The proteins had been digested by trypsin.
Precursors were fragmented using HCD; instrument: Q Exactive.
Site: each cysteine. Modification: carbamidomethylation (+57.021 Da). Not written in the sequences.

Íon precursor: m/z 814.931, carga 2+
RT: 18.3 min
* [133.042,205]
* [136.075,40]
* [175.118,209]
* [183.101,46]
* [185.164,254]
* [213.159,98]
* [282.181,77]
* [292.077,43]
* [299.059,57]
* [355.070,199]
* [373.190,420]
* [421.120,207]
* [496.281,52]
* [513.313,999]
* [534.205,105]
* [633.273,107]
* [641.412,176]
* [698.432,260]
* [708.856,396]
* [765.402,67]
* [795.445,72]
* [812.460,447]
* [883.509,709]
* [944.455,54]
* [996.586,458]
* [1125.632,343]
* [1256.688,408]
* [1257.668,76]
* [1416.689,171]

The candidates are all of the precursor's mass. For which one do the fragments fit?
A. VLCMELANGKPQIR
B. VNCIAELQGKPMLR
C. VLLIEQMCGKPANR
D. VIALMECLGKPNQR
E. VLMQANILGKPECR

(A)
Matched ions (b and y): 15 for A, 2 for B, 5 for C, 6 for D and 6 for E.

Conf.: confident
Explained peaks: {"133.042": "Imm-C(cam)", "175.118": "y1", "185.164": "a2", "213.159": "b2", "292.077": "internal CM", "373.190": "b3", "421.120": "internal CME", "496.281": "y4-NH3", "513.313": "y4", "534.205": "internal LCME", "633.273": "b5", "641.412": "y5", "698.432": "y6", "708.856": "y12++", "765.402": "y13++", "795.445": "y7-NH3", "812.460": "y7", "883.509": "y8", "996.586": "y9", "1125.632": "y10", "1256.688": "y11", "1416.689": "y12"}